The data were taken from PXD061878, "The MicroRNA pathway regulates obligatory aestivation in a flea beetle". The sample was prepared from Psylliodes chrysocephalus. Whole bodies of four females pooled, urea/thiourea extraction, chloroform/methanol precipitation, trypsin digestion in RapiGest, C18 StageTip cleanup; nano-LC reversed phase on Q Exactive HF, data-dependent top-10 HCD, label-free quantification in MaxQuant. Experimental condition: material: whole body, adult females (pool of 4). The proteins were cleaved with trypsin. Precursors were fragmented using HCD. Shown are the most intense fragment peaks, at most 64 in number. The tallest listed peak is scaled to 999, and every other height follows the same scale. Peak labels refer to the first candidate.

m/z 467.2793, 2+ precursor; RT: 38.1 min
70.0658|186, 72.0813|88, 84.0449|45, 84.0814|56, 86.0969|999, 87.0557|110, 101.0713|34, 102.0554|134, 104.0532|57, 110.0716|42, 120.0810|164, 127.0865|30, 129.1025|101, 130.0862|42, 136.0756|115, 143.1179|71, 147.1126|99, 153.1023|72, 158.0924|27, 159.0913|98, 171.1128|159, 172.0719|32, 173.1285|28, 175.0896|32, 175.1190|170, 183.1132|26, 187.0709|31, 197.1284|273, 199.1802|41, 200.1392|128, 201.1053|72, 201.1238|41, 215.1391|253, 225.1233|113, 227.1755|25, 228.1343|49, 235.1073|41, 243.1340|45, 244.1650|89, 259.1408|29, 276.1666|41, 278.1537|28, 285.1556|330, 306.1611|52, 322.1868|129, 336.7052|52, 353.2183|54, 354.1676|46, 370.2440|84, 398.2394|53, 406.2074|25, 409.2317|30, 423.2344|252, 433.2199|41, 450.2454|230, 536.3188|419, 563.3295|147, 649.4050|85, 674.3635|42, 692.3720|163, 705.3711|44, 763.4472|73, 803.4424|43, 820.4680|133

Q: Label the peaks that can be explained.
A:
  175.1190 y1
  276.1666 y2
  423.2344 y3
  536.3188 y4
  649.4050 y5
  763.4472 y6
  820.4680 y7
  171.1128 b2
  285.1556 b3
  398.2394 b4
  158.0924 y1-NH3
  259.1408 y2-NH3
  406.2074 y3-NH3
  803.4424 y7-NH3
  153.1023 b2-H2O
  143.1179 a2
  370.2440 a4
  172.0719 GN internal
  199.1802 II-CO internal
  200.1392 NI-CO internal
  227.1755 II internal
  228.1343 NI internal
  86.0969 imm(L/I)
  87.0557 imm(N)
  120.0810 imm(F)

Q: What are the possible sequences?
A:
1. LGNIIFTR | very high, 99%